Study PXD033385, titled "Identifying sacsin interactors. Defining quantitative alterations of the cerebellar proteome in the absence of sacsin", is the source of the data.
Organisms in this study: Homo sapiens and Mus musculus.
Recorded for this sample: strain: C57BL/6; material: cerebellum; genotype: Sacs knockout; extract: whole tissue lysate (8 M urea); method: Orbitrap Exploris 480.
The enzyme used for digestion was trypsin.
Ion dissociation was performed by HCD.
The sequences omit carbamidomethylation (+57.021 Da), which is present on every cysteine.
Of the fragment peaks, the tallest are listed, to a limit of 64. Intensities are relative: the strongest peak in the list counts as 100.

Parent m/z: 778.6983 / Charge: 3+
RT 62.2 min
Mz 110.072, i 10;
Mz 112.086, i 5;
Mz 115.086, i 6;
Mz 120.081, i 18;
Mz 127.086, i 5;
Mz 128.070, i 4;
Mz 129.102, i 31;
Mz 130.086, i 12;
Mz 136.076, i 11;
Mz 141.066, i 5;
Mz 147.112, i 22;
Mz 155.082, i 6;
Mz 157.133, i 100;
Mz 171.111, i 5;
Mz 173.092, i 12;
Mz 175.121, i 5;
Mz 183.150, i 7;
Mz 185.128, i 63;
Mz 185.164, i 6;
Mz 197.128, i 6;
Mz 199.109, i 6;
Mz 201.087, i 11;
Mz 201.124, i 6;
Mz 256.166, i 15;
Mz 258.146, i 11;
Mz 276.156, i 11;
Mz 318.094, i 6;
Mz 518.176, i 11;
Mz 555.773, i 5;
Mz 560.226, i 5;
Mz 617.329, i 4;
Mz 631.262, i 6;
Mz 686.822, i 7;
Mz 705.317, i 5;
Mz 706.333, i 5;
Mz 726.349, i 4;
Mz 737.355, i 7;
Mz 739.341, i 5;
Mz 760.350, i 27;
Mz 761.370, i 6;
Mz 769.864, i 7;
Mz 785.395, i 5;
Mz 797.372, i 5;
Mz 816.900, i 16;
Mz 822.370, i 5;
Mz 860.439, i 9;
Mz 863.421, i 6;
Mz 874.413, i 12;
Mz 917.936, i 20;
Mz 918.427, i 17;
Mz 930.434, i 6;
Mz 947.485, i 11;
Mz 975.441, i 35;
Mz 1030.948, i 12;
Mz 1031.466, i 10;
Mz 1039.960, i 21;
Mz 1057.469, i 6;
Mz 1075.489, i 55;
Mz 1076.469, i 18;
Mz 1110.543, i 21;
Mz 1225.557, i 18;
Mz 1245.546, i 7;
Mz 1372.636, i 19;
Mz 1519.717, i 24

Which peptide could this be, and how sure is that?
ALAEDSDIFFDYSGRELEEK (0.99)

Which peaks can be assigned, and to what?
m/z 112.09: immonium R-NH3
m/z 120.08: immonium F
m/z 129.10: y1-H2O
m/z 130.09: y1-NH3
m/z 136.08: immonium Y
m/z 147.11: y1
m/z 157.13: a2
m/z 173.09: internal-AE-CO
m/z 185.13: b2
m/z 201.09: internal-AE
m/z 256.17: b3
m/z 258.15: y2-H2O
m/z 276.16: y2
m/z 318.09: internal-DSD
m/z 555.77: y9²⁺
m/z 686.82: y11²⁺
m/z 760.35: y12²⁺
m/z 797.37: b8-H2O
m/z 816.90: y13²⁺
m/z 860.44: y7
m/z 874.41: y14²⁺
m/z 917.94: y15²⁺
m/z 947.49: y8
m/z 975.44: y16²⁺
m/z 1030.95: y17-H2O²⁺
m/z 1039.96: y17²⁺
m/z 1075.49: y18²⁺
m/z 1110.54: y9
m/z 1225.56: y10
m/z 1372.64: y11
m/z 1519.72: y12

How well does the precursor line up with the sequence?
Calculated m/z: 778.6973; error: +1.3 ppm.

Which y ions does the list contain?
y1, y2, y7, y8, y9, y10, y11, y12, y13, y14, y15, y16, y17 and y18.